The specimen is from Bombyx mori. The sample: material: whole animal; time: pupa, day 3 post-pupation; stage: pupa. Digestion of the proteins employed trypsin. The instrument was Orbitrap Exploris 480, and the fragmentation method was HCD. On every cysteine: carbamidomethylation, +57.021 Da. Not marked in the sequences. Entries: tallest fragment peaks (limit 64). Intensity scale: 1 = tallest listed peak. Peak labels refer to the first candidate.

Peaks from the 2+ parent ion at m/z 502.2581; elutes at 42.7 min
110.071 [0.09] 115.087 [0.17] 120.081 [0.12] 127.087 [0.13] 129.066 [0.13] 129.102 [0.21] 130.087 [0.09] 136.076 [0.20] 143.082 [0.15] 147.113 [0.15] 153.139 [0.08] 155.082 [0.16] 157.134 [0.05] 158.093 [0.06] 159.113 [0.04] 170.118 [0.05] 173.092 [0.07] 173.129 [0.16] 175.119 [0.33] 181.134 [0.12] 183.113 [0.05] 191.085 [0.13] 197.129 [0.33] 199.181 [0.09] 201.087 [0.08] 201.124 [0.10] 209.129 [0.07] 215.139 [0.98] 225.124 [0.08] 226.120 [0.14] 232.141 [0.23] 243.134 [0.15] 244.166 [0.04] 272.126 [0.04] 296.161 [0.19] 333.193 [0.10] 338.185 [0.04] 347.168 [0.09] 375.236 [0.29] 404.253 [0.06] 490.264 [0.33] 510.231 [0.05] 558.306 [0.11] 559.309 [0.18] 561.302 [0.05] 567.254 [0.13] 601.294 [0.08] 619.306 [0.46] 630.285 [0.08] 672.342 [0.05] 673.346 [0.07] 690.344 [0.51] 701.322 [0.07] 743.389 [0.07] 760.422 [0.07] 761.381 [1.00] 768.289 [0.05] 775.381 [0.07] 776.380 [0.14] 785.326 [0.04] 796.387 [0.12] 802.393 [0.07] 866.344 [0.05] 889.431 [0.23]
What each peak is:
y1 +R: 175.119
y3 +SI: 375.236
y4 +D: 490.264
y5 +E: 619.306
y6 +A: 690.344
y7 +A: 761.381
b2 +EI: 243.134
y1-NH3: 158.093
y5-H2O: 601.294
b2-H2O: 225.124
b3-H2O: 296.161
a2: 215.139
int AA-CO: 115.087
int AA: 143.082
int AE-CO: 173.092
int SI-CO: 173.129
int SI-H2O: 183.113
int AE: 201.087
int SI: 201.124
int AAE: 272.126
First choice: EIAAEDSIR - confident
Mods: none | Formula: C41H70N12O17 | Theoretical neutral mass: 1002.4982 Da | Precursor mass error: +3.4 ppm | Explained intensity: 53% | Protein match: Kinesin-like protein (100144600, A1E129) | Position in protein: 6-14 | Taxon: Bombyx mori | Measured neutral mass: 1002.502 Da